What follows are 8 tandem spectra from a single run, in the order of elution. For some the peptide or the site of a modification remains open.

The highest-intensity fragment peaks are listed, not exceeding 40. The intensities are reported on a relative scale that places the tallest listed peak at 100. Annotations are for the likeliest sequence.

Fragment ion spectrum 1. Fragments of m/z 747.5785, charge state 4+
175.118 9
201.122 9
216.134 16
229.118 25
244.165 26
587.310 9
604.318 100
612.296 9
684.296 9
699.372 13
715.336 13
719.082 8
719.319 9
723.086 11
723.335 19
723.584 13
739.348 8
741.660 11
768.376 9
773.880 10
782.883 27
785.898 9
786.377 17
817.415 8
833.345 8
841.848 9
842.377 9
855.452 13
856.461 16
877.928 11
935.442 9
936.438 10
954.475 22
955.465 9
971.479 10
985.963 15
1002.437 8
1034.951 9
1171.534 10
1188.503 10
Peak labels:
y(1)+	175.118
y(8)+	817.415
y(9)+	954.475
y(11)++	604.318
b(2)+	229.118
b(9)+	1002.437
b(11)+	1188.503
y(15)-H3PO4++	782.883
b(6)-NH3+	612.296
b(16)-H3PO4++	841.848
a(2)+	201.122
precursor-H3PO4++++	723.086
SK internal	216.134
precursor-H3PO4++++ isotope	723.335
precursor-H3PO4++++ 2nd isotope	723.584
Suggested sequence: IDASKNEEDEGHSNSS[+79.9663]PRHTEAAAAQR
Conf.: 0.80
Runners-up: IDASKNEEDEGHS[+79.9663]NSSPRHTEAAAAQR [0.05]
Same sequence; the site is what is uncertain.
Measured neutral mass: 2986.285 Da

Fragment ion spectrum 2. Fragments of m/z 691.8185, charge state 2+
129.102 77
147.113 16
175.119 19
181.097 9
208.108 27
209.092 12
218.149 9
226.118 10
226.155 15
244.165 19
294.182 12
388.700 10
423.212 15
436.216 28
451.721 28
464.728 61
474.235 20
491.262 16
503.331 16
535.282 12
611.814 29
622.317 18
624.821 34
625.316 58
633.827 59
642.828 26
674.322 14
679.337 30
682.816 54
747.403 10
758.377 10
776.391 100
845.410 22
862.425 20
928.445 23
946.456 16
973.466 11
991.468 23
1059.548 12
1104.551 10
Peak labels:
y(1)+	175.119
y(4)+	436.216
y(5)+	535.282
y(6)+	622.317
y(7)+	679.337
y(8)+	776.391
y(8)++	388.700
b(2)+	226.118
y(8)-H2O+	758.377
y(9)-H3PO4+	845.410
y(9)-H3PO4++	423.212
y(10)-H3PO4+	946.456
y(11)-H3PO4+	1059.548
b(2)-H2O+	208.108
b(2)-NH3+	209.092
precursor-H3PO4++	642.828
precursor-H2O++	682.816
Suggested sequence: QPLTS[+79.9663]PGSVSSSR
Conf.: 0.99
Modifications: phosphorylation on S5
Measured neutral mass: 1381.622 Da
Stretches of unproven order: Q1-P2, L3-S5

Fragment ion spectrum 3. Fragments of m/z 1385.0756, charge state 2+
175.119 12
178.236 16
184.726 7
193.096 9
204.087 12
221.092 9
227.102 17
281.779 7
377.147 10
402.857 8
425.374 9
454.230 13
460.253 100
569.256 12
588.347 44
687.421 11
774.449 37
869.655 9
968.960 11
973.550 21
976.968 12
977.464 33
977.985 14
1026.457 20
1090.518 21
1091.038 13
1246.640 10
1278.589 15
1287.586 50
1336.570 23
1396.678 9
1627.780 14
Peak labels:
y(1)+	175.119
y(4)+	460.253
y(5)+	588.347
y(6)+	687.421
y(7)+	774.449
y(9)+	973.550
y(12)+	1246.640
b(2)+	221.092
y(19)-NH3++	1026.457
b(4)-H3PO4+	377.147
a(2)+	193.096
PE internal	227.102
PDIQ internal	454.230
PDIQD internal	569.256
Suggested sequence: GYSS[+79.9663]PEPDIQDS[+79.9663]SGSEAQSVKPSTR
Conf.: 0.30
Runners-up: GYSS[+79.9663]PEPDIQDSS[+79.9663]GSEAQSVKPSTR [0.25]; GYSSPEPDIQDS[+79.9663]S[+79.9663]GSEAQSVKPSTR [0.15]; GYS[+79.9663]SPEPDIQDS[+79.9663]SGSEAQSVKPSTR [0.05]
Same sequence; the site is what is uncertain.
Measured neutral mass: 2768.137 Da

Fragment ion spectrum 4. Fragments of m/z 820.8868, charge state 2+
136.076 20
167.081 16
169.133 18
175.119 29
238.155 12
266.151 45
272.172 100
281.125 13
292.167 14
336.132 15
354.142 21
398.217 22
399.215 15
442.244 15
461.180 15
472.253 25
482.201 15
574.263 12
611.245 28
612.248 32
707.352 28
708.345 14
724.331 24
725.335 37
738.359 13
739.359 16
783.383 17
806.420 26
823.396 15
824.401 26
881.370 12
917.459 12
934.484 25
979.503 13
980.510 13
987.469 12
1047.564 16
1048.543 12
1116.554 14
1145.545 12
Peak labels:
y(7)+	707.352
y(8)+	806.420
y(9)+	934.484
y(10)+	1047.564
y(9)-NH3+	917.459
Suggested sequence: QSS[+79.9663]PNLQVSSDGTLK
Conf.: 0.70
Runners-up: QS[+79.9663]SPNLQVSSDGTLK [0.15]
Same sequence; the site is what is uncertain.
Measured neutral mass: 1639.759 Da

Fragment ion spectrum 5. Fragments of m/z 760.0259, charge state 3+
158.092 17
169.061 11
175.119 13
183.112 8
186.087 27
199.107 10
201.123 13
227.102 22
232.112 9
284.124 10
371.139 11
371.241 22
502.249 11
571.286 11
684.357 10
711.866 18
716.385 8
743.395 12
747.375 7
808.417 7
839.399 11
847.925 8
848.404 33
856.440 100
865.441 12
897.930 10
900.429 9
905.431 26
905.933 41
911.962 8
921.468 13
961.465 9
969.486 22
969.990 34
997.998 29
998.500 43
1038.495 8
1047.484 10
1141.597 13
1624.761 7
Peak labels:
y(1)+	175.119
y(3)+	371.241
y(16)++	905.431
b(2)+	186.087
y(7)-H3PO4+	747.375
y(11)-H3PO4+	1141.597
y(14)-H3PO4++	743.395
y(15)-NH3++	848.404
y(16)-H3PO4++	856.440
y(18)-H3PO4++	969.486
y(19)-H3PO4++	997.998
y(19)-NH3++	1038.495
b(2)-NH3+	169.061
a(2)+	158.092
PE-CO internal	199.107
PE internal	227.102
GPE internal	284.124
PETSR internal	571.286
y(16)++ isotope	905.933
y(18)-H3PO4++ isotope	969.990
y(19)-H3PO4++ isotope	998.500
Suggested sequence: NAGPEPETSRPSPLGSYS[+79.9663]PVR
Conf.: 0.70
Runners-up: NAGPEPETSRPSPLGS[+79.9663]YSPVR [0.15]
Same sequence; the site is what is uncertain.
Measured neutral mass: 2277.056 Da

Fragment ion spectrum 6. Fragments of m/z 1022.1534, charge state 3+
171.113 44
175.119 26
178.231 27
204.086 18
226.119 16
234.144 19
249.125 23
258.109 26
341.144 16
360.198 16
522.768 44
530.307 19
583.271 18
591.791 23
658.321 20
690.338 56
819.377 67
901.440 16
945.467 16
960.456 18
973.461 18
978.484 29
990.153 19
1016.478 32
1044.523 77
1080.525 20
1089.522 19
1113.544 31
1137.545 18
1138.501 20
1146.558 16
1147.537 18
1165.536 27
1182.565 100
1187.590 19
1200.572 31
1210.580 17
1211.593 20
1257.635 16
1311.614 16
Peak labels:
y(1)+	175.119
y(3)+	360.198
y(5)+	530.307
y(6)+	690.338
y(7)+	819.377
y(9)+	1044.523
y(9)++	522.768
y(19)++	1138.501
b(2)+	171.113
y(10)-H3PO4+	1113.544
y(11)-H3PO4+	1200.572
y(19)-H3PO4++	1089.522
b(6)-H2O+	658.321
precursor-NH3+++	1016.478
TF internal	249.125
EQ internal	258.109
Suggested sequence: VAEQTFIKDDYLETLSS[+79.9663]PKEC[+57.0215]GLGQR
Conf.: 0.90
Modifications: phosphorylation on S17 and carbamidomethylation on C21
Measured neutral mass: 3063.438 Da
Stretches of unproven order: V1-A2, E3-I7, K8-S17, P18-K19, G22-L23, G24-Q25

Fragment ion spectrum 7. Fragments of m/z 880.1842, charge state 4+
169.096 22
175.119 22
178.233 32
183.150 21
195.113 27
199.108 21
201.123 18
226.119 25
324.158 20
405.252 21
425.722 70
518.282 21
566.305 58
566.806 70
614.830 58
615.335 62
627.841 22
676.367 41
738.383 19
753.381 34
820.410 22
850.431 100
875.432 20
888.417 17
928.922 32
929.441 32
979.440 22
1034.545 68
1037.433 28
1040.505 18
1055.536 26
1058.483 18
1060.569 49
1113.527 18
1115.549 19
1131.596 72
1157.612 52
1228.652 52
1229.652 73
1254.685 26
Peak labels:
y(1)+	175.119
y(10)+	1034.545
y(11)+	1131.596
y(11)++	566.305
y(12)+	1228.652
y(12)++	614.830
b(2)+	201.123
y(11)++ isotope	566.806
y(12)++ isotope	615.335
y(12)+ isotope	1229.652
Suggested sequence: ISKFS[+79.9663]PIEEAKDVESDLASYPPPTVSSSLTSR
Conf.: 0.50
Measured neutral mass: 3516.708 Da

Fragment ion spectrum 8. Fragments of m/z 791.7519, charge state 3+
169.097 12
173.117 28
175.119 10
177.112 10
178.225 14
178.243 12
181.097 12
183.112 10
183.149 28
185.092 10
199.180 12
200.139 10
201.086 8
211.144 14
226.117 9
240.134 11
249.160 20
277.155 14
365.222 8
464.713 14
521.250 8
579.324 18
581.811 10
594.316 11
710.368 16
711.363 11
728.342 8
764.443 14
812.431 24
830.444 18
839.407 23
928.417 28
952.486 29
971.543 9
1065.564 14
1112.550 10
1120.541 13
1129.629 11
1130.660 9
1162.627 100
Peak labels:
y(1)+	175.119
y(5)+	579.324
y(6)+	710.368
y(7)+	839.407
y(8)+	952.486
y(9)+	1065.564
y(10)+	1162.627
y(10)++	581.811
b(9)+	928.417
b(11)+	1112.550
b(2)-H2O+	183.112
b(9)-H3PO4+	830.444
PA internal	169.097
PL-CO internal	183.149
PL internal	211.144
Suggested sequence: LSTS[+79.9663]PPPPAIAVPLLEMGFSLR
Conf.: 0.50
Runners-up: LS[+79.9663]TSPPPPAIAVPLLEMGFSLR [0.30]; LST[+79.9663]SPPPPAIAVPLLEMGFSLR [0.05]
Same sequence; the site is what is uncertain.
Measured neutral mass: 2372.234 Da

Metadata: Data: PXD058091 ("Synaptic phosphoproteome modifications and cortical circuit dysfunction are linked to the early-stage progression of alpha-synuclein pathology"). Organism of origin: Mus musculus. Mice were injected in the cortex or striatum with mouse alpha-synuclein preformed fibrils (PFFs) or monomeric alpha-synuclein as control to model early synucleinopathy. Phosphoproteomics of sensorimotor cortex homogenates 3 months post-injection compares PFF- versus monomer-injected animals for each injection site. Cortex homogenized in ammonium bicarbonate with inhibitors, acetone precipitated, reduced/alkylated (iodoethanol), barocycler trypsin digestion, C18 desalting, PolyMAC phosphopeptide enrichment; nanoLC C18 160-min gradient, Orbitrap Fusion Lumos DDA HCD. Enzyme used for proteolysis: trypsin. Measured on Orbitrap Fusion Lumos (HCD).